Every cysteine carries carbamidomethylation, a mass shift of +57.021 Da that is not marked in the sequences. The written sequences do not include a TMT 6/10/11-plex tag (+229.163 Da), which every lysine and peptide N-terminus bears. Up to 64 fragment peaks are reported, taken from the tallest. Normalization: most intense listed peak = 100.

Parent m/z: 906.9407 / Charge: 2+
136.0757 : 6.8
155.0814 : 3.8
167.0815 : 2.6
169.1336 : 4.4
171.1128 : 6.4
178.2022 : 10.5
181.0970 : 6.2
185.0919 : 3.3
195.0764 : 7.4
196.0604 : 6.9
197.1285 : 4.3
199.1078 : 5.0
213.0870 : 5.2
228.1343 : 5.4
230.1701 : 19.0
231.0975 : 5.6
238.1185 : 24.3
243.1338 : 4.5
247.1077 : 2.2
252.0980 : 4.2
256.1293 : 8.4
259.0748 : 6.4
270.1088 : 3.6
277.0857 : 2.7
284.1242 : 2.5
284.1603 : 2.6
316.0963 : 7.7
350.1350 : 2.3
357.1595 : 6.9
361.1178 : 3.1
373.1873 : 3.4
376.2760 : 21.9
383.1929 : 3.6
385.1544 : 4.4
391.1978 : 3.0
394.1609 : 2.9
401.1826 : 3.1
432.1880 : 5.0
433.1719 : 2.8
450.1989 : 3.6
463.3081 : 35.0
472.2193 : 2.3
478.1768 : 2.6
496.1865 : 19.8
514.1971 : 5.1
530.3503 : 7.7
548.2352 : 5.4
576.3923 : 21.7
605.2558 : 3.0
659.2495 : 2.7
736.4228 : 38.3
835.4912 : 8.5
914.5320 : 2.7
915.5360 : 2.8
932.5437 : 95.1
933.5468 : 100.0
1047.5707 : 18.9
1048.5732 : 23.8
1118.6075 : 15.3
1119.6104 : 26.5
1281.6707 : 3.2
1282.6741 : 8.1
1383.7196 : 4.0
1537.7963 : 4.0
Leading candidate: not identified
Measured neutral mass: 1811.867 Da

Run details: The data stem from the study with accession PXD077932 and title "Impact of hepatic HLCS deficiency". Source species: Mus musculus. Sample conditions: run type: fraction series; material: liver; genotype: Hlcs floxed; time: 24 h fasted; tmt mix: eGFP-injected control and iCre-injected Hlcs liver knockout; fraction: 21. The digest was prepared with trypsin. The fragmentation method was HCD, and the measurements were made on Orbitrap Fusion Lumos.